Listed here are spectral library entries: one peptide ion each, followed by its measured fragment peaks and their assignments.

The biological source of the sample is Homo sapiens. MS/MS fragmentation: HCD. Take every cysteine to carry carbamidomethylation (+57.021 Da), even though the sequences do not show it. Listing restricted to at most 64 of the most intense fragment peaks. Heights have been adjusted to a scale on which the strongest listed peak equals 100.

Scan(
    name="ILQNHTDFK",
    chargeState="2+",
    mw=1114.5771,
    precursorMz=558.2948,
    MZ=np.array([101.071,110.071,120.081,129.065,129.102,130.086,136.076,141.065,147.112,169.060,171.075,175.118,185.164,186.087,199.180,201.123,204.132,216.097,227.174,228.133,240.133,245.112,246.180,249.159,252.108,285.158,294.180,314.207,336.129,353.155,354.139,355.232,363.136,386.214,398.201,400.254,436.697,441.743,465.212,468.181,493.246,499.296,501.750,502.258,507.271,510.253,579.218,588.346,613.337,647.306,682.429,709.319,715.351,716.366,726.295,726.422,761.353,781.501,822.404,825.490,841.402,872.379,889.408,1002.496]),
    intensity=np.array([20,43,19,17,74,34,18,5,48,38,11,12,8,100,77,10,11,18,21,11,5,5,8,8,8,21,90,21,5,7,11,5,5,11,8,9,10,8,8,13,5,12,14,5,32,15,21,15,38,13,12,12,8,8,5,49,25,9,13,33,8,21,12,12]),
    ion=["immonium Q","immonium H","immonium F","","y1-H2O","y1-NH3","","","y1","","","","","","a2","","","","b2","","","","","","","","y2","","int HTD-H2O","int NHT","int HTD","b3","","","","","y7-NH3(2+)","","","int NHTD","int LQNH","","y8(2+)","","","y4","","","","y5","","","","","","","y6","","b7","","","y7-NH3","y7","y8"]
)
Chance of being right: 99%

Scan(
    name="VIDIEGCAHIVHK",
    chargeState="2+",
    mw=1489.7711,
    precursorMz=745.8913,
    MZ=np.array([101.071,110.071,120.080,129.102,130.086,132.077,136.075,141.102,147.112,169.097,175.119,185.164,201.123,213.159,215.138,226.081,229.117,237.134,243.109,243.134,247.144,258.143,266.161,268.166,271.175,276.156,284.171,292.167,328.186,344.181,356.191,358.160,382.209,383.244,385.154,402.235,413.279,496.323,502.332,505.261,510.276,539.237,582.305,633.383,638.302,639.818,640.309,668.279,686.387,704.422,767.349,878.457,880.454,896.393,918.479,918.964,921.472,995.456,1032.504,1050.513,1067.514,1088.498,1163.595,1278.627]),
    intensity=np.array([3,18,4,100,7,5,12,8,11,18,15,41,12,14,5,5,8,4,12,6,4,4,5,6,4,3,10,7,33,5,4,4,4,5,4,5,3,4,8,6,5,4,4,4,5,4,6,5,5,4,4,16,4,4,3,4,16,9,4,13,10,4,4,11]),
    ion=["","immonium H","","y1-H2O","y1-NH3","","","","y1","","","a2","","b2","","","","","","","","","y2-H2O","","","","y2","","b3","","","int DIE","","y3","","","","y4","","","","","y10(2+)","y5","","y11(2+)","","","","y6","","","","","","","y8","b9","y9-H2O","y9","","","y10","y11"]
)
Chance of being right: 99%